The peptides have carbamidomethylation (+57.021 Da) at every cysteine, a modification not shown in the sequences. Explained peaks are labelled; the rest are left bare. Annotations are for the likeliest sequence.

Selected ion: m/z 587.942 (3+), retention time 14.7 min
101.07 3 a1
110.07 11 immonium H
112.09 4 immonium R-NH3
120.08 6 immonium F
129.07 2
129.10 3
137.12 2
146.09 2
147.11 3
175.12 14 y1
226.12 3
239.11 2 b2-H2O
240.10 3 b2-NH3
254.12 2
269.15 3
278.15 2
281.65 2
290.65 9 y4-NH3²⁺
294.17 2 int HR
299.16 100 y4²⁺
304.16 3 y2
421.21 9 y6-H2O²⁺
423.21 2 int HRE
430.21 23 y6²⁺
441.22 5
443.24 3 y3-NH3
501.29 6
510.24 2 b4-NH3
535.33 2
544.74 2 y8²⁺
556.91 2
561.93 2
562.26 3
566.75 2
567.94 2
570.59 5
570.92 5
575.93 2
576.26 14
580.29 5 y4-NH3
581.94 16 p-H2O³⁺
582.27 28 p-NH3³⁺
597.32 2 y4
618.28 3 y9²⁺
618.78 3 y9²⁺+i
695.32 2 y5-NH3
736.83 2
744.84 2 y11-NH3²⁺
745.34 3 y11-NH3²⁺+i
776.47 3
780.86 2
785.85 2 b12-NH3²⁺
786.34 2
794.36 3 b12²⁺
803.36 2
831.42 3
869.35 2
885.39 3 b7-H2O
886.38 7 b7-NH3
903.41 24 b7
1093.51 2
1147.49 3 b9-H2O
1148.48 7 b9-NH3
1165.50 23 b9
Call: QQNRFNDFDHRER
ID confidence: 99%
Modifications: none
Elemental formula: C73H108N28O24
Calculated monoisotopic mass: 1760.8091 Da
Share of listed intensity explained: 79%
From protein: SAFB-like transcription modulator (SLTM, Q9NWH9)
Neutral mass: 1760.804 Da
Order taken from the database: Q1-R4, N6-D7, F8-D9, H10-R11

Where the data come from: Sample organism: Homo sapiens. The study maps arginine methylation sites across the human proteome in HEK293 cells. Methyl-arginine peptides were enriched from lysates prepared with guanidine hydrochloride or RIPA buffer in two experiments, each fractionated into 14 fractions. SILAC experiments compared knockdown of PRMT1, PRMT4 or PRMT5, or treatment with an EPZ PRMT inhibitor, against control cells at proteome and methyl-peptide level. Conditions of this sample: strain: HEK293; material: cells; extract: total proteome; method: SILAC labelling; fraction: 02. The digestion used trypsin. Spectra were acquired by HCD fragmentation.